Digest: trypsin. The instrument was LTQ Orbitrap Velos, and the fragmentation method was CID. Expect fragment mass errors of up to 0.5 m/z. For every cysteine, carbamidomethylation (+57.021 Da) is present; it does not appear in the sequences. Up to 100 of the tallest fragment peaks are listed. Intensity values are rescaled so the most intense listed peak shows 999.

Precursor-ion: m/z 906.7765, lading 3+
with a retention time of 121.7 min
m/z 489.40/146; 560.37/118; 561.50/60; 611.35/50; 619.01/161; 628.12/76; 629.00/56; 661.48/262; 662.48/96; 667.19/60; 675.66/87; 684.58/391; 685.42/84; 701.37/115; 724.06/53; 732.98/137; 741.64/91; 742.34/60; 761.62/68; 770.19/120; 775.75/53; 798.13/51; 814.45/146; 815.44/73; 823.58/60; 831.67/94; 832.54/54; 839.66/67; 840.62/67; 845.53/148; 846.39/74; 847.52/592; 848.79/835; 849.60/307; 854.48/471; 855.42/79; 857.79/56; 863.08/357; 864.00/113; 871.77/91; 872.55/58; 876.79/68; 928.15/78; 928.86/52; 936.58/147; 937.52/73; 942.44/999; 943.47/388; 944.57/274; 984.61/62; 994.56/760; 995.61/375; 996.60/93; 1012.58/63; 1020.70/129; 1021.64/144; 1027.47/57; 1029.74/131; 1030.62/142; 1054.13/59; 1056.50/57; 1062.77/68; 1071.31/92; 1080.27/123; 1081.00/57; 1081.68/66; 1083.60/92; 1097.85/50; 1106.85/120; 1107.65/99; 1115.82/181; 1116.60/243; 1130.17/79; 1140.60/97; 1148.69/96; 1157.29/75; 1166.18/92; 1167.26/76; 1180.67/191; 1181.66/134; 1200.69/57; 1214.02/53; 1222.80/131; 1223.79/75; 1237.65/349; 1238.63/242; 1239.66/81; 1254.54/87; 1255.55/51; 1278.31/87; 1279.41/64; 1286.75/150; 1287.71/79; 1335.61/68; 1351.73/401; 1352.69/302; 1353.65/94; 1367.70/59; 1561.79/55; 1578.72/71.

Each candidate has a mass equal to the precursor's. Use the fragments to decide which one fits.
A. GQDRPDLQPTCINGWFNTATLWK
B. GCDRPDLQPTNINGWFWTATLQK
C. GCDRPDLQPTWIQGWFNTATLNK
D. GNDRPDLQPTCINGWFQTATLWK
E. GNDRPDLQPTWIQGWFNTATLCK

The answer is B. b and y ions with a match: 4 for A, 30 for B, 11 for C, 16 for D and 5 for E.

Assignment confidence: 99%
What each peak is:
- 489.40: y4+
- 560.37: y5+
- 619.01: b11-H2O++
- 661.48: y6+
- 662.48: y6+ M+1
- 684.58: b12++
- 701.37: b6+
- 741.64: b13++
- 770.19: b14++
- 814.45: b7+
- 815.44: b7+ M+1
- 831.67: y14-H2O++
- 847.52: y7+
- 863.08: b15++
- 936.58: b16++
- 942.44: b8+
- 943.47: b8+ M+1
- 994.56: y8+
- 995.61: y8+ M+1
- 1020.70: b17-H2O++
- 1029.74: b17++
- 1080.27: b18++
- 1115.82: y19++ or b19++
- 1140.60: b10+
- 1166.18: b20++
- 1180.67: y9+
- 1181.66: y9+ M+1
- 1222.80: b21++
- 1237.65: y10+
- 1238.63: y10+ M+1
- 1254.54: b11+
- 1255.55: b11+ M+1
- 1286.75: b22++
- 1351.73: y11+
- 1352.69: y11+ M+1
- 1367.70: b12+
- 1561.79: y13-NH3+